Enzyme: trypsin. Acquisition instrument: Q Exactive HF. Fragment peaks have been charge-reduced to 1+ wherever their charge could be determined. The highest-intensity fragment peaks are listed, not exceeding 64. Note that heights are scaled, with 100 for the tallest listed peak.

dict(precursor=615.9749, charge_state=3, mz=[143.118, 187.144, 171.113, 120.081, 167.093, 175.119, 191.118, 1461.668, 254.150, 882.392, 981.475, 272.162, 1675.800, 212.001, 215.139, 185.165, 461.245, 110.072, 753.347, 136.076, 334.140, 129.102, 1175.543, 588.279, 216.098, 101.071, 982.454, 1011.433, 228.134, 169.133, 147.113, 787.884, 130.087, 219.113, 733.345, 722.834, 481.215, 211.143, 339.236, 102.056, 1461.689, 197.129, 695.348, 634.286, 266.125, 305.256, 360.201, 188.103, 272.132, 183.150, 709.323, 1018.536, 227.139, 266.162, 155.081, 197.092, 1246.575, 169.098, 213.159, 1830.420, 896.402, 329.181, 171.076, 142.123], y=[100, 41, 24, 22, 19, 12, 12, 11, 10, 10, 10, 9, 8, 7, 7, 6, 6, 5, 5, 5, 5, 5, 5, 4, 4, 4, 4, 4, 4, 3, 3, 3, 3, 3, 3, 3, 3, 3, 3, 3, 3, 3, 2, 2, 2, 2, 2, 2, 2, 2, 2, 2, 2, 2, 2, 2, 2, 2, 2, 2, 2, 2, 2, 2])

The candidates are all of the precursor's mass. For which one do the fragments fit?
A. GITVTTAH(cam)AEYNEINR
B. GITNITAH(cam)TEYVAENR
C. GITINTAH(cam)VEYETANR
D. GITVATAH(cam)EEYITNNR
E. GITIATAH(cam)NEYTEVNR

Answer: C, GITINTAH(cam)VEYETANR. For the b and y ions, the match counts are 6 for A, 9 for B, 14 for C, 5 for D and 6 for E.

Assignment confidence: fairly high, 90%
Ion assignments: 102.06 (immonium E), 110.07 (immonium H), 136.08 (immonium Y), 143.12 (a2), 171.11 (b2), 175.12 (y1), 187.14 (internal IT-CO), 188.10 (internal NT-CO), 197.13 (internal IT-H2O), 215.14 (internal IT), 216.10 (internal NT), 228.13 (internal IN), 254.15 (b3-H2O), 266.13 (internal AH(cam)), 272.13 (y2-NH3), 272.16 (b3), 329.18 (internal TIN), 360.20 (y3), 461.25 (y4), 481.22 (internal NTAH(cam)), 588.28 (y9++), 722.83 (y12-NH3++), 753.35 (y6), 787.88 (y13++), 882.39 (y7), 981.48 (y8), 1175.54 (y9), 1246.58 (y10), 1461.67 (y12), 1675.80 (y14)